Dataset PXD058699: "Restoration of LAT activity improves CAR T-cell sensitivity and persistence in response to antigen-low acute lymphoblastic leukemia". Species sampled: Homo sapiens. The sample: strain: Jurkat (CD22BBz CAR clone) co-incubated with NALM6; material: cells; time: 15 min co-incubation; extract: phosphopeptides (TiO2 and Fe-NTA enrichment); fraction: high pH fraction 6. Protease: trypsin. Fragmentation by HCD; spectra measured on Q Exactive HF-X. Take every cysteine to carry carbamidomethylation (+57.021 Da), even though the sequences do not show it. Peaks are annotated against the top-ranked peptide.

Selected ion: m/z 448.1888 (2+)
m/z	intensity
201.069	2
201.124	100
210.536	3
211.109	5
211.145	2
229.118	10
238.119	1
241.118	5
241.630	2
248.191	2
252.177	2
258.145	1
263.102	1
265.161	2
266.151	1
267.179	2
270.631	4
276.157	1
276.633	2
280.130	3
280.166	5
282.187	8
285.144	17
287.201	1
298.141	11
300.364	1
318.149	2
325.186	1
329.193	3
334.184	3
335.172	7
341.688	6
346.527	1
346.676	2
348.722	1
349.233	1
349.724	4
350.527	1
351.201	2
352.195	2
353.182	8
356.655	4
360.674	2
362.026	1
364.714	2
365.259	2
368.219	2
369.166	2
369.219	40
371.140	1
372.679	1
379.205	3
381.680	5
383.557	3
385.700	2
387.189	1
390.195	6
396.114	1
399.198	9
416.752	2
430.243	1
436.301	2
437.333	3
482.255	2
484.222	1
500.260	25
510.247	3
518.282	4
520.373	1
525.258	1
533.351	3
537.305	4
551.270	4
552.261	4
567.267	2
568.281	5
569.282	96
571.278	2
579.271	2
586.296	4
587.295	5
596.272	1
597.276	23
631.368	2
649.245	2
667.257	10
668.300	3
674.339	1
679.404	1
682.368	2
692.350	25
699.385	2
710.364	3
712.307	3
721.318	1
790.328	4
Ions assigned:
282.187 y2
369.219 y3
500.260 y4
667.257 y5
229.118 b2
396.114 b3
265.161 y2-NH3
352.195 y3-NH3
241.630 y4-H2O(2+)
569.282 y5-H3PO4
649.245 y5-H2O
285.144 y5-H3PO4(2+)
682.368 y6-H3PO4
341.688 y6-H3PO4(2+)
211.109 b2-H2O
298.141 b3-H3PO4
201.124 a2
399.198 prec-H3PO4(2+)
Assignment: DLS(ph)MSTR(+6)
Posterior probability: 99%
Other contenders: -
PTMs: phosphorylation on S3 and a heavy SILAC label on R7
Elemental formula: C25[13C]6H57N10O16PS
Precursor mass error: +1.9 ppm
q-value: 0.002
From protein: Zinc finger protein 330 (ZNF330, Q9Y3S2)
Residues: 225-231
Protein's organism: Homo sapiens
Observed mass: 894.363 Da